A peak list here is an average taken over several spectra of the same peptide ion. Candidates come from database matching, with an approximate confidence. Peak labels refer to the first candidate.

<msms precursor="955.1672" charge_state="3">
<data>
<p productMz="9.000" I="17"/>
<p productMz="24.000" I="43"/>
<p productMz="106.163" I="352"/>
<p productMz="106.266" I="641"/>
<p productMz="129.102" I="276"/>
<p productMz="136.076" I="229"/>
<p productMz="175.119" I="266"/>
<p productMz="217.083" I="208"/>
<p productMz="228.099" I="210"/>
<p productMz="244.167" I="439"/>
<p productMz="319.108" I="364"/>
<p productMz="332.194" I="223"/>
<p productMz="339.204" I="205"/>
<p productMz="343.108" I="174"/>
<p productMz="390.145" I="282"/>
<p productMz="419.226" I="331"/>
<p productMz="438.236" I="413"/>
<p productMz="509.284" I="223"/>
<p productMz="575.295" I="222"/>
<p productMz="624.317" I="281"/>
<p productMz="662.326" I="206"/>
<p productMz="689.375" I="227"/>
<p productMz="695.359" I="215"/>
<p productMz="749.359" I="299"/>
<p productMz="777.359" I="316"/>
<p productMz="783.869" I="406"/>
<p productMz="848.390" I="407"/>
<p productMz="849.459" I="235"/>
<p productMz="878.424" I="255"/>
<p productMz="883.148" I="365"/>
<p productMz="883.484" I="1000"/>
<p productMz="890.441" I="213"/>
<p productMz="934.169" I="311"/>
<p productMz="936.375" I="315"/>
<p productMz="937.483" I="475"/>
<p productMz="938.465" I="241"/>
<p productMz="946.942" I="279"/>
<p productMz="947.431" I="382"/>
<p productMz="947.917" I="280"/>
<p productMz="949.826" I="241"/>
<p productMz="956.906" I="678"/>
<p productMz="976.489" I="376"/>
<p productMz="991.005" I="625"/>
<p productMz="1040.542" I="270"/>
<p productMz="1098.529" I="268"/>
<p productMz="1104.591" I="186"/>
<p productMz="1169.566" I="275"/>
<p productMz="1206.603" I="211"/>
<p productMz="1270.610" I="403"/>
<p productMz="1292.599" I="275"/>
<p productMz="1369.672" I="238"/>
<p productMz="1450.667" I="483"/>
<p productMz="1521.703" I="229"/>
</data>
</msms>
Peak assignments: y_1-18 at 129.102, b_2 at 217.083, y_2 at 244.167, int. PIQ at 339.204, y_4 at 509.284, b_13-18(2+) at 689.375, y_23(3+) at 849.459, y_24(3+) at 883.148, b_8 at 883.484, y_18(2+) at 991.005, y_19(2+) at 1040.542, y_9 at 1098.529, y_20(2+) at 1104.591, y_10 at 1169.566, y_11-64 at 1206.603, y_11 at 1270.610, y_12 at 1369.672
Top hit: TDTPIQKVPQSISVVTAEEM[+15.9949]ALHQPK (prob. 0.90)
Modified residues: oxidation on M20; Formula: C124H207N33O42S; Calculated monoisotopic mass: 2862.4797 Da; Backbone bonds with an ion: 11 of 25; Order not fixed by the main ion series: T1-D2, P4-Q6, P9-V14, E18-L22, H23-Q24, P25-K26

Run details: The biological source of the sample is Escherichia coli. The technique used to fragment the peptides was HCD.